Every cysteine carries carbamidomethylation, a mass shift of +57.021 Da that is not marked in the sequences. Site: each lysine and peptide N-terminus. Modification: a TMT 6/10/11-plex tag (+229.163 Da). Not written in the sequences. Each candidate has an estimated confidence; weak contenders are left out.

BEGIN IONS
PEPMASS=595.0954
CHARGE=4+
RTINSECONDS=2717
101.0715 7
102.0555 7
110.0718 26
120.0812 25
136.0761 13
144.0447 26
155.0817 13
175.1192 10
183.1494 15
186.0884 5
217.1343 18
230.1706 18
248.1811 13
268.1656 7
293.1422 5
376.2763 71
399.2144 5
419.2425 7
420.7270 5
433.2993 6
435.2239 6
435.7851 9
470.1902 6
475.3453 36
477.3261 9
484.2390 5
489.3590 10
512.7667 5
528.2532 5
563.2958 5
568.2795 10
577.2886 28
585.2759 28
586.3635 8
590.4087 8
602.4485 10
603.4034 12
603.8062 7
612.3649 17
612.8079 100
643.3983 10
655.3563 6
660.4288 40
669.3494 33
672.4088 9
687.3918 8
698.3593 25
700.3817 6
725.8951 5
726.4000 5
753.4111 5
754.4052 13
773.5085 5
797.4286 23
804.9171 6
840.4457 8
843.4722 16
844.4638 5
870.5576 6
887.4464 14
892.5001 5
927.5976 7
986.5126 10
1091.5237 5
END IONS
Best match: LTHGDSPSEALIGPLGQVK (prob. 99%)
PTMs: only the fixed ones; Calculated mass: 2376.3419 Da; Matched intensity: 55%; Backbone bonds with an ion: 13 of 18; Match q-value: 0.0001; Species: Rattus norvegicus; Precursor neutral mass: 2376.352 Da; Stretches of unproven order: L1-D5, P7-S8
Peak identities:
376.2763: y1+
475.3453: y2+
603.4034: y3+
660.4288: y4+
773.5085: y5+
870.5576: y6+
435.7851: y6++
753.4111: b5+
840.4457: b6+
420.7270: b6++
512.7667: b8++
577.2886: b9++
612.8079: b10++
669.3494: b11++
725.8951: b12++
754.4052: b13++
643.3983: y4-NH3+
568.2795: b9-H2O++
603.8062: b10-H2O++
155.0817: GP internal
186.0884: GQ internal
268.1656: IGP internal
101.0715: immonium Q
102.0555: immonium E
110.0718: immonium H
230.1706: tag ion
726.4000: b12++ M+1

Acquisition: Organism: Rattus norvegicus. The sample: material: adenohypophysis; multiplexed conditions: negative control and GnRH (gonadorelin) treated. Enzyme used for proteolysis: trypsin. Spectra from Q Exactive HF, fragmentation method HCD.